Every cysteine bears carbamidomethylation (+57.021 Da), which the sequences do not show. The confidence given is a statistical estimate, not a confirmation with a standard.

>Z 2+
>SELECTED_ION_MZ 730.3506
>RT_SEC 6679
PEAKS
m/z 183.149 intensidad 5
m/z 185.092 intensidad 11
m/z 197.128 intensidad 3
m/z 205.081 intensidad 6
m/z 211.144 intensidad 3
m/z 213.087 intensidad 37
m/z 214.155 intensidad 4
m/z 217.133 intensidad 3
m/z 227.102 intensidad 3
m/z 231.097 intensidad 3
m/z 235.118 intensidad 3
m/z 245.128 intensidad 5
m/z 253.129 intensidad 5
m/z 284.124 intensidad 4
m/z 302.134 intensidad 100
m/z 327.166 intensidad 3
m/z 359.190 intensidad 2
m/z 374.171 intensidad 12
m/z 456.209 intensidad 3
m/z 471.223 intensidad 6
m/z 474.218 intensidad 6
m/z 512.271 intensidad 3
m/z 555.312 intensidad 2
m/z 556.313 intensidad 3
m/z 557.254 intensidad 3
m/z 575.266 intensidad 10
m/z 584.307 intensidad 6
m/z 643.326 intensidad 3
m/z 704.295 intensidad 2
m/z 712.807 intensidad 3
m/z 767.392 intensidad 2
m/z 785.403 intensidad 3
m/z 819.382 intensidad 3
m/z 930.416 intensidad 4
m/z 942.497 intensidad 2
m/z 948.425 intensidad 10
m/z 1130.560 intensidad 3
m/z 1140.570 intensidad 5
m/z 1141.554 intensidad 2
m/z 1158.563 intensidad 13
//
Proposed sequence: TDKETPFEPIPDA [almost certain, 99%]
Calculated mass: 1458.6878 Da
Precursor mass error: -0.8 ppm
Share of listed intensity explained: 85%
Bonds covered: 6 of 12
From protein: CstA N-terminal domain-containing protein (PA4606, Q9HVI3)
Location: 676-688
Organism: Pseudomonas aeruginosa
Identified fragments:
205.081,y2
302.134,y3
512.271,y5
474.218,b4
575.266,b5
819.382,b7
948.425,b8
1158.563,b10
284.124,y3-H2O
327.166,b3-H2O
456.209,b4-H2O
557.254,b5-H2O
930.416,b8-H2O
183.149,int(PI-CO)
185.092,int(PD-CO)
211.144,int(PI)
213.087,int(PD)
217.133,int(PF-CO)
227.102,int(EP)
231.097,int(ET)
245.128,int(PF)
359.190,int(KET)
374.171,int(PFE)
471.223,int(PFEP)
584.307,int(PFEPI)

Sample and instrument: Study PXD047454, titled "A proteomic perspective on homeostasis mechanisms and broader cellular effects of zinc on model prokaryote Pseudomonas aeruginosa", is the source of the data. The sample analysed here came from Pseudomonas aeruginosa PAO1. The proteins had been digested by trypsin. Tandem mass spectra were obtained on Q Exactive.